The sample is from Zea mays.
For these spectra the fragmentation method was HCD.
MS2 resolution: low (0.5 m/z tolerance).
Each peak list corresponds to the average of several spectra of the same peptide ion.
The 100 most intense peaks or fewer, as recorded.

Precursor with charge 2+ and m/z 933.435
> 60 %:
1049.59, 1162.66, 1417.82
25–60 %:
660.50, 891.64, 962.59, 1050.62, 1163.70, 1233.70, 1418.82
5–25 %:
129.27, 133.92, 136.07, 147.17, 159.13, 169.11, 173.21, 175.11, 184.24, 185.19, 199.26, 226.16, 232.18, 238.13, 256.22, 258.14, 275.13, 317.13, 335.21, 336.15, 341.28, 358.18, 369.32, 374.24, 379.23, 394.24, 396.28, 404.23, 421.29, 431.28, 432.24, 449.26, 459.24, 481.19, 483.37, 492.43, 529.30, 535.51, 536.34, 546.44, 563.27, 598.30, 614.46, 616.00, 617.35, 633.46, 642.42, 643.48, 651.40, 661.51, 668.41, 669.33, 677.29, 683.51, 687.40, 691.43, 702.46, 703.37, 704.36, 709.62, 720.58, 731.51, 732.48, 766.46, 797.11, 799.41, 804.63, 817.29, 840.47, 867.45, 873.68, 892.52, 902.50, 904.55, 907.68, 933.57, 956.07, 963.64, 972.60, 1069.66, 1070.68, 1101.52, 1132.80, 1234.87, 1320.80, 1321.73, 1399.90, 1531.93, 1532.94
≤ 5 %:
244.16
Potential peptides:
#1 SSC(cam)NPSALSAC(cam)APALFGR: 99%
Elemental formula: C77H124N24O26S2 | Bonds covered: 14 of 17
Peaks accounted for: a2 at 147.17 | b2 or y1 at 175.11 | y2 at 232.18 | b3-H2O at 317.13 | b3 at 335.21 | y3 at 379.23 | a4 at 421.29 | b4-H2O at 431.28 | b4-NH3 at 432.24 | b4 at 449.26 | y4 at 492.43 | b5-NH3 at 529.30 | y5 at 563.27 | y12++ at 617.35 | y6-H2O at 642.42 | y6-NH3 at 643.48 | y6 at 660.50 | y6 M+1 at 661.51 | b7-NH3 at 687.40 | b7 at 704.36 | y14++ at 709.62 | y7 at 731.51 | y7 M+1 at 732.48 | y15++ at 766.46 | b8-H2O at 799.41 | b8 at 817.29 | y8 at 891.64 | y8 M+1 at 892.52 | b9 at 904.55 | y9 at 962.59 | y9 M+1 at 963.64 | y10 at 1049.59 | y10 M+1 at 1050.62 | y11 at 1162.66 | y11 M+1 at 1163.70 | y12 at 1233.70 | y12 M+1 at 1234.87 | y13 at 1320.80 | y13 M+1 at 1321.73 | y14 at 1417.82 | y14 M+1 at 1418.82 | y15 at 1531.93 | y15 M+1 at 1532.94